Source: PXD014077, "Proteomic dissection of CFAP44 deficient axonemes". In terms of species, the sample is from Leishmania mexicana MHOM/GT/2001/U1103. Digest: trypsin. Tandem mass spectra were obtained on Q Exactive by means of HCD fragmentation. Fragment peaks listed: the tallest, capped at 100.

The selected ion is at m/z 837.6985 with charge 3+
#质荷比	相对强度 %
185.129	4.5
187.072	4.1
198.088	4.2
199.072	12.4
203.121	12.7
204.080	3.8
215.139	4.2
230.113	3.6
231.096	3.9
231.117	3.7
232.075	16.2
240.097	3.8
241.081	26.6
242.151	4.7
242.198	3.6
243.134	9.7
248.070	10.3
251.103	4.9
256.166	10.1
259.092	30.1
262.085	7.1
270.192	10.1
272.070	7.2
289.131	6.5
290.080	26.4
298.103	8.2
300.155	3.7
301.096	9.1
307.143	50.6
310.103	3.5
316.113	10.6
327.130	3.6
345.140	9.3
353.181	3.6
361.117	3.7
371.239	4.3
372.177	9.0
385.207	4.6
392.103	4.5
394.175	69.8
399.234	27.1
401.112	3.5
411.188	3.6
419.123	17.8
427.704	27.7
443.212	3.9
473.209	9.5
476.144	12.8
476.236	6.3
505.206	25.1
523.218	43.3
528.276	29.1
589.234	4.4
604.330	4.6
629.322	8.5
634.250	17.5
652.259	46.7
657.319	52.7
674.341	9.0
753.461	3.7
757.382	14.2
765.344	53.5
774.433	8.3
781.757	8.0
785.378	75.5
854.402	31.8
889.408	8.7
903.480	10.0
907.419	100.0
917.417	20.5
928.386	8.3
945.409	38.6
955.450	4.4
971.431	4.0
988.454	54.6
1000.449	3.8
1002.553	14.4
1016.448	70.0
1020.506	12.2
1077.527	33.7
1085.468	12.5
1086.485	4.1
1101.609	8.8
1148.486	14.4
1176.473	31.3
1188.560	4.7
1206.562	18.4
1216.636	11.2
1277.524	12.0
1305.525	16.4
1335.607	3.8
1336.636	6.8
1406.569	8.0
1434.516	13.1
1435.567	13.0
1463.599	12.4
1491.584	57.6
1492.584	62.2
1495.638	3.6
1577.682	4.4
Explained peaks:
- 907.419: y8
- 785.378: b6
- 1016.448: b8
- 394.175: y3
- 1492.584: b12 isotope
- 1491.584: b12
- 988.454: a8
- 765.344: y6
- 657.319: b5
- 307.143: y2
- 652.259: y5
- 523.218: y4
- 945.409: b7
- 1077.527: y10
- 1176.473: b9
- 259.092: int EE
- 528.276: b4
- 399.234: b3
- 241.081: int EE-H2O
- 290.080: int C(cam)E
- 505.206: y4-H2O
- 917.417: a7
- 1206.562: y11
- 419.123: int C(cam)EE
- 634.250: y5-H2O
- 1305.525: b10
- 232.075: int C(cam)A
- 1148.486: a9
- 757.382: a6
- 476.144: int C(cam)EEG
- 1020.506: y9
- 1277.524: a10
- 316.113: int EEG
- 248.070: int SC(cam)
- 270.192: b2
- 256.166: int IAA
- 243.134: int IE
- 473.209: b7^2+
- 372.177: int IEE
- 889.408: y8-H2O
- 629.322: a5
- 928.386: b7-NH3
- 298.103: int EEG-H2O
- 272.070: int C(cam)E-H2O
- 262.085: int C(cam)E-CO
- 289.131: y2-H2O
- 242.151: int GIA
- 1188.560: y11-H2O
- 385.207: int AALE
- 392.103: int C(cam)AC(cam)
- 185.129: int IA
- 371.239: a3
- 215.139: int IE-CO
- 187.072: int EG
- 231.096: int EE-CO
- 443.212: int ALEE
- 204.080: int C(cam)A-CO
- 1335.607: y12
- 361.117: int AC(cam)E
- 300.155: int EGI
- 1495.638: y13
- 242.198: a2
- 401.112: int C(cam)EE-H2O
Best hit: RIEEEQC(cam)AC(cam)EEGIAALEESC(cam)K (0.99)
Modifications: carbamidomethylation on C7, carbamidomethylation on C9 and carbamidomethylation on C20 | Formula: C99H163N29O41S3 | Monoisotopic mass: 2510.0723 Da | Mass error: +0.5 ppm | Matched intensity: 81% | Taxon: Leishmania mexicana | Neutral mass: 2510.074 Da | Residues the ladder does not order: R1-I2, C20-K21
Another precursor seems to contribute: VMTQDVVEAVKEEAK, charge 2, m/z 838.43; its peaks: b2 231.117, y4 476.236, y5 604.330, y7 774.433, y8 903.480, y10 1101.609, y11 1216.636